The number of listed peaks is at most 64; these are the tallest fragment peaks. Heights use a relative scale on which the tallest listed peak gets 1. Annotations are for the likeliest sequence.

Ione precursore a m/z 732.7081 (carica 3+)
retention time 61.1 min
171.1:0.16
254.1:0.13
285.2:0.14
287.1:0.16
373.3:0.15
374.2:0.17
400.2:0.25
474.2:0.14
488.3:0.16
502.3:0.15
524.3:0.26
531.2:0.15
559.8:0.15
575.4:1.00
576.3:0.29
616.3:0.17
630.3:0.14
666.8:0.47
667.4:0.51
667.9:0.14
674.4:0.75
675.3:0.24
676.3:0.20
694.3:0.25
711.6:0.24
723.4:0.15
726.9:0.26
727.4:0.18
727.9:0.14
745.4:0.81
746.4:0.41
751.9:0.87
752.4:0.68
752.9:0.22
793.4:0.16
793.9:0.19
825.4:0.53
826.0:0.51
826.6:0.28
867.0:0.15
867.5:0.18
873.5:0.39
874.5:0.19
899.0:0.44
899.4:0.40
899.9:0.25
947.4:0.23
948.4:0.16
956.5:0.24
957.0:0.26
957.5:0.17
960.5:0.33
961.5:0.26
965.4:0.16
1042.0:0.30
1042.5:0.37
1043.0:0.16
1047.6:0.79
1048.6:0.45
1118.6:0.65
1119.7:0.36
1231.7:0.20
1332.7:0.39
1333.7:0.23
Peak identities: 374.2 y3, 488.3 y4, 575.4 y5, 674.4 y6, 745.4 y7, 373.3 y7++, 873.5 y8, 960.5 y9, 1047.6 y10, 524.3 y10++, 1118.6 y11, 559.8 y11++, 1231.7 y12, 616.3 y12++, 1332.7 y13, 667.4 y13++, 723.4 y14++, 751.9 y15++, 825.4 y16++, 899.0 y17++, 956.5 y18++, 1042.5 y20++, 171.1 b2, 285.2 b3, 400.2 b4, 694.3 b6, 965.4 b9, 727.4 y7-H2O, 576.3 y5 iso1, 675.3 y6 iso1, 746.4 y7 iso1, 874.5 y8 iso1, 1048.6 y10 iso1, 1119.7 y11 iso1, 1333.7 y13 iso1
Possible identities:
1) LGNDFM(ox)GITLASSQAVSNARK (confident)
Modified residues: oxidation on M6 | Formula: C92H154N28O32S | Theoretical neutral mass: 2195.1005 Da | Mass error: +0.9 ppm | Protein match: Glyoxalase domain-containing protein 4 (GLOD4, Q9HC38) | Observed mass: 2195.102 Da | Residues whose order the peaks leave open: A19-K21

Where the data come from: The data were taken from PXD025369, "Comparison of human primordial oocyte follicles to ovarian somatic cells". Source organism: Homo sapiens. Sample conditions: clinical group: ovarian surgery patients. Proteins were subjected to digestion with trypsin. These are HCD spectra acquired on Orbitrap Eclipse. Fragments were measured at unit resolution, so match them within 0.5 m/z.